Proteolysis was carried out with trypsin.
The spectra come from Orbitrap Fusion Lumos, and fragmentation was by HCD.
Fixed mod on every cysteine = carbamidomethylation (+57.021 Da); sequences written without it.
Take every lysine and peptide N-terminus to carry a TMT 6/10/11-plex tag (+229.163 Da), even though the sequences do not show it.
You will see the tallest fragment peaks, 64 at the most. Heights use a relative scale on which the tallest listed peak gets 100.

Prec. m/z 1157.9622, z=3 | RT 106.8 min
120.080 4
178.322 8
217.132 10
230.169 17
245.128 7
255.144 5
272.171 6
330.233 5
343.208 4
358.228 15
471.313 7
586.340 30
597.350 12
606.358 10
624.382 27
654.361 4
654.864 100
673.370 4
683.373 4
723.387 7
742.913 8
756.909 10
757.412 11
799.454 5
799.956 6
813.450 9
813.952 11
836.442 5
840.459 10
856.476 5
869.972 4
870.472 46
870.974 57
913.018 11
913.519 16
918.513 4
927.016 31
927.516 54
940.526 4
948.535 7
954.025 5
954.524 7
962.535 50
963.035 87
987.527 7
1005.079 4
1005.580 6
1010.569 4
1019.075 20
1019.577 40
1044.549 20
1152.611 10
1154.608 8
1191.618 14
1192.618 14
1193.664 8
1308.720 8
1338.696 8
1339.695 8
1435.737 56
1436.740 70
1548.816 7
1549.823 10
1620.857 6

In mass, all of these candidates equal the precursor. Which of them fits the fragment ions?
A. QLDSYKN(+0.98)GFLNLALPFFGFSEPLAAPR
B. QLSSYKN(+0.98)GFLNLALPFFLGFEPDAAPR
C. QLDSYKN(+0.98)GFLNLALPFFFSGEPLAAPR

A

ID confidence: very strong, 99%
What each peak is:
272.171  y2
343.208  y3
624.382  y6
840.459  y8
987.527  y9
1044.549  y10
1191.618  y11
1338.696  y12
1435.737  y13
1548.816  y14
358.228  b1
471.313  b2
586.340  b3
673.370  b4
836.442  b5
597.350  b6 2+
1308.720  b7
654.864  b7 2+
683.373  b8 2+
756.909  b9 2+
813.450  b10 2+
870.472  b11 2+
927.016  b12 2+
962.535  b13 2+
1019.075  b14 2+
255.144  y2-NH3
954.025  b13-NH3 2+
1010.569  b14-NH3 2+
330.233  a1
217.132  PF-CO internal
245.128  PF internal
723.387  DSYK internal
120.080  Imm-F
230.169  whole tag
757.412  b9 2+ isotope
813.952  b10 2+ isotope
870.974  b11 2+ isotope
927.516  b12 2+ isotope
954.524  b13-NH3 2+ isotope
963.035  b13 2+ isotope
1019.577  b14 2+ isotope
1192.618  y11 isotope
1339.695  y12 isotope
1436.740  y13 isotope
1549.823  y14 isotope